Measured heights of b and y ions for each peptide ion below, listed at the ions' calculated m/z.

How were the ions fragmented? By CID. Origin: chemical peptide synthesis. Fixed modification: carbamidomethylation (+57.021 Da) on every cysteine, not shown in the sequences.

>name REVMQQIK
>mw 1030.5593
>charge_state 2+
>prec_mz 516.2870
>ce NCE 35
	147.113 = 0.03 [y1]
	258.634 = 0.02 [b4²⁺]
	258.661 = 0.02 [y4²⁺]
	260.197 = 0.17 [y2]
	286.151 = 0.05 [b2]
	322.663 = 0.21 [b5²⁺]
	324.181 = 0.03 [y5²⁺]
	385.219 = 0.15 [b3]
	386.692 = 0.14 [b6²⁺]
	388.255 = 0.06 [y3]
	438.236 = 0.01 [y7²⁺]
	443.234 = 0.04 [b7²⁺]
	516.260 = 0.01 [b4]
	516.314 = 0.01 [y4]
	644.318 = 0.34 [b5]
	647.354 = 0.05 [y5]
	746.423 = 0.06 [y6]
	772.377 = 1.00 [b6]
	875.466 = 0.07 [y7]
	885.461 = 0.75 [b7]
END

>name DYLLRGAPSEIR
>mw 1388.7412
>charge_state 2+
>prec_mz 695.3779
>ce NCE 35
	279.098 = 0.03 [b2]
	288.203 = 0.23 [y2]
	365.198 = 0.01 [y7²⁺]
	392.182 = 0.02 [b3]
	395.216 = 0.01 [b7²⁺]
	417.246 = 0.01 [y3]
	443.249 = 0.01 [y8²⁺]
	487.259 = 0.01 [b9²⁺]
	499.791 = 0.01 [y9²⁺]
	504.278 = 0.01 [y4]
	505.266 = 0.01 [b4]
	551.780 = 0.01 [b10²⁺]
	556.333 = 0.02 [y10²⁺]
	601.330 = 0.06 [y5]
	608.322 = 0.01 [b11²⁺]
	637.864 = 1.00 [y11²⁺]
	661.367 = 0.05 [b5]
	672.367 = 0.02 [y6]
	718.388 = 0.01 [b6]
	729.389 = 0.12 [y7]
	789.425 = 0.06 [b7]
	885.490 = 0.01 [y8]
	886.478 = 0.01 [b8]
	973.510 = 0.02 [b9]
	998.574 = 0.01 [y9]
	1102.553 = 0.40 [b10]
	1111.658 = 0.01 [y10]
	1215.637 = 0.05 [b11]
END

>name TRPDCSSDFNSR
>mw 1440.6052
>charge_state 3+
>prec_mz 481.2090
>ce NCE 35
	175.119 = 0.06 [y1]
	178.108 = 0.01 [b3²⁺]
	235.622 = 0.03 [b4²⁺]
	258.156 = 0.17 [b2]
	262.135 = 0.14 [y4²⁺]
	262.151 = 0.14 [y2]
	315.637 = 0.21 [b5²⁺]
	319.648 = 0.10 [y5²⁺]
	359.153 = 0.45 [b6²⁺]
	363.164 = 0.19 [y6²⁺]
	376.194 = 0.35 [y3]
	402.669 = 0.51 [b7²⁺]
	406.680 = 0.15 [y7²⁺]
	460.182 = 1.00 [b8²⁺]
	523.262 = 0.54 [y4]
	533.717 = 0.45 [b9²⁺]
	544.209 = 0.01 [y9²⁺]
	590.738 = 0.09 [b10²⁺]
	592.735 = 0.25 [y10²⁺]
	630.266 = 0.14 [b5]
	638.289 = 0.68 [y5]
	717.298 = 0.16 [b6]
	725.321 = 0.36 [y6]
	804.331 = 0.06 [b7]
	812.353 = 0.09 [y7]
	919.357 = 0.05 [b8]
	972.384 = 0.01 [y8]
	1066.426 = 0.01 [b9]
END

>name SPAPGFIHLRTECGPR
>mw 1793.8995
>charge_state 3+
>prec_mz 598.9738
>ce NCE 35
	175.119 = 0.01 [y1]
	185.092 = 0.04 [b2]
	245.116 = 0.01 [y4²⁺]
	256.129 = 0.10 [b3]
	272.172 = 0.01 [y2]
	329.193 = 0.01 [y3]
	353.182 = 0.01 [b4]
	360.161 = 0.01 [y6²⁺]
	410.203 = 0.01 [b5]
	438.211 = 0.01 [y7²⁺]
	460.753 = 0.01 [b9²⁺]
	489.224 = 0.02 [y4]
	494.753 = 0.02 [y8²⁺]
	557.272 = 0.01 [b6]
	563.283 = 0.03 [y9²⁺]
	589.327 = 0.04 [b11²⁺]
	618.266 = 0.01 [y5]
	619.825 = 0.04 [y10²⁺]
	653.849 = 0.01 [b12²⁺]
	670.356 = 0.01 [b7]
	693.359 = 0.04 [y11²⁺]
	719.314 = 0.01 [y6]
	721.870 = 0.14 [y12²⁺]
	762.375 = 0.01 [b14²⁺]
	770.396 = 1.00 [y13²⁺]
	805.915 = 0.46 [y14²⁺]
	810.901 = 0.01 [b15²⁺]
	854.441 = 0.02 [y15²⁺]
	875.415 = 0.01 [y7]
	920.499 = 0.01 [b9]
	1076.600 = 0.01 [b10]
	1125.558 = 0.01 [y9]
END

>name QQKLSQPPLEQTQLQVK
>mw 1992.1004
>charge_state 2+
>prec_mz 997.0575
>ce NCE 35
	374.240 = 0.02 [y3]
	385.219 = 0.01 [b3]
	454.253 = 0.01 [b8²⁺]
	487.269 = 0.03 [y8²⁺]
	487.324 = 0.03 [y4]
	498.303 = 0.02 [b4]
	543.811 = 0.01 [y9²⁺]
	575.317 = 0.01 [b10²⁺]
	585.336 = 0.02 [b5]
	592.338 = 0.01 [y10²⁺]
	615.382 = 0.02 [y5]
	639.346 = 0.01 [b11²⁺]
	640.864 = 0.02 [y11²⁺]
	713.394 = 0.08 [b6]
	716.430 = 0.04 [y6]
	748.409 = 0.01 [y13²⁺]
	804.951 = 0.02 [y14²⁺]
	810.441 = 0.03 [b14²⁺]
	810.447 = 0.03 [b7]
	844.489 = 0.05 [y7]
	868.999 = 0.12 [y15²⁺]
	874.471 = 0.01 [b15²⁺]
	907.500 = 0.01 [b8]
	924.005 = 0.10 [b16²⁺]
	973.531 = 0.05 [y8]
	1020.584 = 0.01 [b9]
	1086.615 = 0.01 [y9]
	1149.626 = 0.02 [b10]
	1183.668 = 0.05 [y10]
	1277.685 = 0.01 [b11]
	1280.721 = 1.00 [y11]
	1378.733 = 0.01 [b12]
	1408.779 = 0.04 [y12]
	1495.812 = 0.13 [y13]
	1608.896 = 0.05 [y14]
	1619.875 = 0.01 [b14]
	1747.934 = 0.01 [b15]
	1847.002 = 0.01 [b16]
END

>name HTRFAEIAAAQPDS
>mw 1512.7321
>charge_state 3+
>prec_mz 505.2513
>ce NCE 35
	198.111 = 0.01 [b3²⁺]
	221.077 = 0.01 [y2]
	239.114 = 0.01 [b2]
	307.164 = 0.01 [b5²⁺]
	318.130 = 0.33 [y3]
	395.215 = 0.01 [b3]
	428.227 = 0.01 [b7²⁺]
	446.188 = 0.02 [y4]
	463.746 = 0.02 [b8²⁺]
	499.264 = 0.04 [b9²⁺]
	517.225 = 0.01 [y5]
	534.783 = 0.12 [b10²⁺]
	542.283 = 0.01 [b4]
	588.262 = 0.01 [y6]
	598.812 = 1.00 [b11²⁺]
	613.320 = 0.01 [b5]
	638.320 = 0.01 [y12²⁺]
	659.299 = 0.01 [y7]
	704.852 = 0.13 [b13²⁺]
	742.363 = 0.01 [b6]
	772.384 = 0.01 [y8]
	855.447 = 0.06 [b7]
	926.484 = 0.01 [b8]
	997.521 = 0.01 [b9]
	1068.558 = 0.01 [b10]
END

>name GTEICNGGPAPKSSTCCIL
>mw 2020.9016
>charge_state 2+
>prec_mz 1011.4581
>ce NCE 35
	401.203 = 0.02 [b4]
	405.217 = 0.03 [y3]
	533.257 = 0.04 [y9²⁺]
	561.234 = 0.04 [b5]
	565.247 = 0.05 [y4]
	617.302 = 0.03 [y11²⁺]
	666.295 = 0.06 [y5]
	674.323 = 0.08 [y13²⁺]
	675.277 = 0.06 [b6]
	729.338 = 0.03 [b15²⁺]
	731.345 = 0.03 [y14²⁺]
	732.298 = 0.05 [b7]
	753.327 = 0.05 [y6]
	789.320 = 0.09 [b8]
	809.353 = 0.23 [b16²⁺]
	811.360 = 0.18 [y15²⁺]
	840.359 = 0.09 [y7]
	867.902 = 0.12 [y16²⁺]
	886.372 = 0.06 [b9]
	889.369 = 0.22 [b17²⁺]
	932.424 = 0.30 [y17²⁺]
	945.911 = 0.69 [b18²⁺]
	957.409 = 0.48 [b10]
	968.454 = 0.17 [y8]
	982.947 = 0.04 [y18²⁺]
	1054.462 = 0.02 [b11]
	1065.507 = 1.00 [y9]
	1136.544 = 0.04 [y10]
	1182.557 = 0.18 [b12]
	1233.597 = 0.37 [y11]
	1269.589 = 0.06 [b13]
	1290.618 = 0.19 [y12]
	1347.640 = 0.17 [y13]
	1356.621 = 0.13 [b14]
	1457.669 = 0.09 [b15]
	1461.682 = 0.10 [y14]
	1617.700 = 0.12 [b16]
	1621.713 = 0.13 [y15]
	1734.797 = 0.01 [y16]
END

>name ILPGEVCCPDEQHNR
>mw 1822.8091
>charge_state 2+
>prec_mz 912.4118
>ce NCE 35
	289.162 = 0.01 [y2]
	426.221 = 0.02 [y3]
	510.292 = 0.01 [b5]
	554.279 = 0.02 [y4]
	608.235 = 0.01 [y9²⁺]
	609.361 = 0.01 [b6]
	657.769 = 0.01 [y10²⁺]
	683.322 = 0.06 [y5]
	722.291 = 0.01 [y11²⁺]
	750.801 = 0.01 [y12²⁺]
	768.334 = 0.01 [b13²⁺]
	769.391 = 0.02 [b7]
	798.349 = 0.01 [y6]
	799.328 = 1.00 [y13²⁺]
	825.356 = 0.01 [b14²⁺]
	855.870 = 0.05 [y14²⁺]
	895.402 = 0.15 [y7]
	929.422 = 0.01 [b8]
	1055.432 = 0.07 [y8]
	1141.502 = 0.01 [b10]
	1215.463 = 0.05 [y9]
	1270.544 = 0.01 [b11]
	1314.531 = 0.02 [y10]
	1398.603 = 0.01 [b12]
	1443.574 = 0.01 [y11]
	1500.595 = 0.01 [y12]
	1535.662 = 0.01 [b13]
	1597.648 = 0.03 [y13]
	1649.705 = 0.01 [b14]
END

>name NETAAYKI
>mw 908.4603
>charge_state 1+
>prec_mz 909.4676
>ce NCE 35
	260.197 = 0.08 [y2]
	345.140 = 0.02 [b3]
	416.178 = 0.14 [b4]
	423.260 = 0.48 [y3]
	487.215 = 0.69 [b5]
	494.297 = 0.17 [y4]
	565.334 = 0.11 [y5]
	650.278 = 1.00 [b6]
	666.382 = 0.72 [y6]
	778.373 = 0.70 [b7]
	795.425 = 0.12 [y7]
END

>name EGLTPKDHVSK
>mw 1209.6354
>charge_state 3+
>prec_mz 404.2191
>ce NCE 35
	147.113 = 0.03 [y1]
	187.071 = 0.06 [b2]
	234.145 = 0.06 [y2]
	235.640 = 0.43 [y4²⁺]
	293.153 = 0.01 [y5²⁺]
	300.155 = 0.01 [b3]
	313.679 = 0.01 [b6²⁺]
	333.213 = 0.15 [y3]
	357.201 = 0.03 [y6²⁺]
	371.193 = 0.03 [b7²⁺]
	405.727 = 1.00 [y7²⁺]
	439.722 = 0.01 [b8²⁺]
	456.251 = 0.44 [y8²⁺]
	470.272 = 0.07 [y4]
	498.256 = 0.01 [b5]
	512.793 = 0.13 [y9²⁺]
	532.772 = 0.30 [b10²⁺]
	541.304 = 0.09 [y10²⁺]
	585.299 = 0.06 [y5]
	626.351 = 0.01 [b6]
	713.394 = 0.03 [y6]
	741.378 = 0.01 [b7]
END

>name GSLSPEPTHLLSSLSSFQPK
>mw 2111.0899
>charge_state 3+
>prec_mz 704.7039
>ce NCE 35
	244.166 = 0.04 [y2]
	258.145 = 0.01 [b3]
	260.150 = 0.01 [y4²⁺]
	345.177 = 0.09 [b4]
	347.182 = 0.01 [y6²⁺]
	372.224 = 0.02 [y3]
	403.724 = 0.01 [y7²⁺]
	442.230 = 0.01 [b5]
	447.240 = 0.01 [y8²⁺]
	490.756 = 0.02 [y9²⁺]
	510.261 = 0.02 [b10²⁺]
	519.293 = 0.08 [y4]
	547.298 = 0.01 [y10²⁺]
	566.803 = 0.07 [b11²⁺]
	571.272 = 0.02 [b6]
	606.325 = 0.12 [y5]
	610.320 = 0.04 [b12²⁺]
	653.836 = 0.08 [b13²⁺]
	668.325 = 0.01 [b7]
	672.370 = 0.03 [y12²⁺]
	693.357 = 0.66 [y6]
	710.378 = 0.02 [b14²⁺]
	722.893 = 0.01 [y13²⁺]
	753.894 = 0.13 [b15²⁺]
	769.373 = 0.01 [b8]
	771.420 = 0.07 [y14²⁺]
	797.410 = 0.06 [b16²⁺]
	806.441 = 0.04 [y7]
	870.944 = 0.05 [b17²⁺]
	884.467 = 1.00 [y16²⁺]
	893.473 = 0.05 [y8]
	906.432 = 0.01 [b9]
	927.983 = 0.27 [y17²⁺]
	934.973 = 0.20 [b18²⁺]
	980.505 = 0.09 [y9]
	983.499 = 0.01 [b19²⁺]
	984.525 = 0.03 [y18²⁺]
	1019.516 = 0.01 [b10]
	1093.589 = 0.01 [y10]
	1132.600 = 0.02 [b11]
	1219.632 = 0.01 [b12]
	1306.664 = 0.01 [b13]
	1343.732 = 0.01 [y12]
	1419.748 = 0.01 [b14]
	1444.779 = 0.01 [y13]
	1506.780 = 0.01 [b15]
	1541.832 = 0.01 [y14]
END

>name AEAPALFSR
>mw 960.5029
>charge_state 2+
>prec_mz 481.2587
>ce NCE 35
	175.119 = 0.01 [y1]
	201.087 = 0.40 [b2]
	262.151 = 0.11 [y2]
	272.124 = 0.34 [b3]
	297.174 = 0.01 [y5²⁺]
	345.700 = 0.38 [y6²⁺]
	369.177 = 0.01 [b4]
	381.219 = 0.72 [y7²⁺]
	409.219 = 0.12 [y3]
	440.214 = 0.03 [b5]
	445.740 = 0.02 [y8²⁺]
	522.303 = 0.05 [y4]
	553.298 = 0.10 [b6]
	593.341 = 0.04 [y5]
	690.393 = 1.00 [y6]
	700.366 = 0.09 [b7]
	761.430 = 0.60 [y7]
	787.398 = 0.01 [b8]
	890.473 = 0.01 [y8]
END

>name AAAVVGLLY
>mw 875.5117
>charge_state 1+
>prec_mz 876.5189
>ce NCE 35
	295.165 = 0.01 [y2]
	313.187 = 0.02 [b4]
	408.249 = 0.01 [y3]
	412.255 = 0.05 [b5]
	465.271 = 0.01 [y4]
	469.277 = 0.04 [b6]
	564.339 = 0.10 [y5]
	582.361 = 0.41 [b7]
	663.408 = 0.02 [y6]
	695.445 = 1.00 [b8]
	734.445 = 0.01 [y7]
	805.482 = 0.01 [y8]
END

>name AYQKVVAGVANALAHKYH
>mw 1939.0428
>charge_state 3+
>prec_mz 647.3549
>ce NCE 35
	224.121 = 0.01 [y3²⁺]
	235.108 = 0.06 [b2]
	292.651 = 0.06 [y4²⁺]
	319.140 = 0.13 [y2]
	328.169 = 0.03 [y5²⁺]
	345.203 = 0.01 [b6²⁺]
	363.166 = 0.11 [b3]
	384.711 = 0.07 [y6²⁺]
	409.232 = 0.01 [b8²⁺]
	420.230 = 0.05 [y7²⁺]
	447.235 = 0.12 [y3]
	458.766 = 0.05 [b9²⁺]
	477.251 = 0.06 [y8²⁺]
	491.261 = 0.07 [b4]
	494.285 = 0.03 [b10²⁺]
	512.770 = 0.09 [y9²⁺]
	551.306 = 0.06 [b11²⁺]
	562.304 = 0.06 [y10²⁺]
	584.294 = 0.27 [y4]
	586.825 = 0.47 [b12²⁺]
	590.330 = 0.45 [b5]
	590.815 = 0.45 [y11²⁺]
	626.333 = 0.23 [y12²⁺]
	655.331 = 0.27 [y5]
	675.867 = 0.45 [y13²⁺]
	678.885 = 0.01 [b14²⁺]
	689.398 = 0.16 [b6]
	725.402 = 0.58 [y14²⁺]
	747.415 = 0.11 [b15²⁺]
	760.435 = 0.15 [b7]
	768.415 = 0.25 [y6]
	789.449 = 1.00 [y15²⁺]
	811.462 = 0.25 [b16²⁺]
	817.457 = 0.10 [b8]
	839.452 = 0.09 [y7]
	853.478 = 0.32 [y16²⁺]
	892.994 = 0.80 [b17²⁺]
	916.525 = 0.14 [b9]
	953.495 = 0.10 [y8]
	987.562 = 0.08 [b10]
	1024.532 = 0.07 [y9]
	1101.605 = 0.02 [b11]
	1123.601 = 0.01 [y10]
	1172.642 = 0.05 [b12]
	1180.622 = 0.02 [y11]
	1251.659 = 0.01 [y12]
	1285.726 = 0.02 [b13]
	1350.728 = 0.01 [y13]
	1356.763 = 0.02 [b14]
	1449.796 = 0.01 [y14]
	1493.822 = 0.01 [b15]
	1621.917 = 0.01 [b16]
END